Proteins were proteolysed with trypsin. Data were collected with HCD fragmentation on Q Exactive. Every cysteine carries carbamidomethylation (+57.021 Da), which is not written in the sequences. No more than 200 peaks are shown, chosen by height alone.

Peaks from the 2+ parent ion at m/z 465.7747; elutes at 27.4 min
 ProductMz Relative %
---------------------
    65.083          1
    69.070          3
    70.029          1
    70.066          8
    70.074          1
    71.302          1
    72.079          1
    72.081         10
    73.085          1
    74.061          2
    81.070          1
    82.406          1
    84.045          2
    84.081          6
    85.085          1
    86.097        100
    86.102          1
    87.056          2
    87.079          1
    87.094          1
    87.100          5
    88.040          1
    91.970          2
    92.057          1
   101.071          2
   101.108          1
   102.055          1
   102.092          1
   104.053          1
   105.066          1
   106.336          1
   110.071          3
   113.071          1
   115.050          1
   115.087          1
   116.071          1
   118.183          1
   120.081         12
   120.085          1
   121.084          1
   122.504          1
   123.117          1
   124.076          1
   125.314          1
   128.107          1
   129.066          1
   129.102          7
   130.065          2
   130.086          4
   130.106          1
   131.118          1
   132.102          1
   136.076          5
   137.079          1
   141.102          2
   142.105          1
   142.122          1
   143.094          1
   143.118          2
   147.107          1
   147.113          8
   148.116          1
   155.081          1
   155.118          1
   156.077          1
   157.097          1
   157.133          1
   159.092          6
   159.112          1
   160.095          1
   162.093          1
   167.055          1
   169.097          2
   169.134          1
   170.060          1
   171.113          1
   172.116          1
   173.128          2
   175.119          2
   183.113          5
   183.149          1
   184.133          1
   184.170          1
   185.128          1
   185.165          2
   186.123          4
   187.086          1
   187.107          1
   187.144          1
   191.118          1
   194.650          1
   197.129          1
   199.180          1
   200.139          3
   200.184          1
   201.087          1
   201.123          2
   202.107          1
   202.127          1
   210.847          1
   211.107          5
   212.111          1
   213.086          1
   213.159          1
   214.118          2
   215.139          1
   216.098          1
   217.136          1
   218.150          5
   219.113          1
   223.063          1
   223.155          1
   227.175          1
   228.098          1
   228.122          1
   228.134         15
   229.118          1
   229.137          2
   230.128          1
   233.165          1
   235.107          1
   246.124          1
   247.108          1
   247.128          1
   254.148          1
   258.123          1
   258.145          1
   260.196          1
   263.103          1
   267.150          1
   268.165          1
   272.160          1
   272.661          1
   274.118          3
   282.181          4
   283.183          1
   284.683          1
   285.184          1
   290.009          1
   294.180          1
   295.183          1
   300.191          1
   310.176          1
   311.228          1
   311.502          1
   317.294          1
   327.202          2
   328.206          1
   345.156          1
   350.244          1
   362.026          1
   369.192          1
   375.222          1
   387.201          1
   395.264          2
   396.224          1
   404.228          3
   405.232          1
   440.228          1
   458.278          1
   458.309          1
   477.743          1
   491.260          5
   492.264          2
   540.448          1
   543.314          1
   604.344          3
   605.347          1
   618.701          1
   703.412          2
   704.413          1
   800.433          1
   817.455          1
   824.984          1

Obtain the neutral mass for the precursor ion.
929.535 Da, found by subtracting 1.00728 from the m/z and multiplying the difference by 2.

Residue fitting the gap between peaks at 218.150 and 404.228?
Delta = 186.078; match: tryptophan (W) (residue mass 186.079).

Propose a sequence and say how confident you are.
INVLSWAK (secure)

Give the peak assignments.
- 72.081: imm(V)
- 73.085: imm(V) iso1
- 84.081: imm(K-NH3)
- 85.085: imm(K-NH3) iso1
- 86.097: imm(L/I)
- 87.056: imm(N)
- 101.108: imm(K)
- 129.102: y1-H2O
- 130.086: y1-NH3
- 130.106: y1-H2O iso1
- 147.113: y1
- 148.116: y1 iso1
- 159.092: imm(W)
- 160.095: imm(W) iso1
- 185.165: int(VL-CO)
- 186.123: int(NV-CO)
- 200.139: a2
- 201.123: y2-NH3
- 202.127: y2-NH3 iso1
- 211.107: b2-NH3
- 212.111: b2-NH3 iso1
- 213.159: int(VL)
- 214.118: int(NV)
- 218.150: y2
- 228.134: b2
- 229.137: b2 iso1
- 230.128: int(WA-CO)
- 246.124: int(SW-CO)
- 247.128: int(SW-CO) iso1
- 258.123: int(WA)
- 274.118: int(SW)
- 282.181: int(VLS-H2O)
- 283.183: int(VLS-H2O) iso1
- 300.191: int(VLS)
- 310.176: b3-NH3
- 327.202: b3
- 328.206: b3 iso1
- 345.156: int(SWA)
- 387.201: y3-NH3
- 404.228: y3
- 405.232: y3 iso1
- 491.260: y4
- 492.264: y4 iso1
- 604.344: y5
- 605.347: y5 iso1
- 703.412: y6
- 704.413: y6 iso1
- 800.433: y7-NH3
- 817.455: y7

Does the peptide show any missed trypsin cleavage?
No missed sites.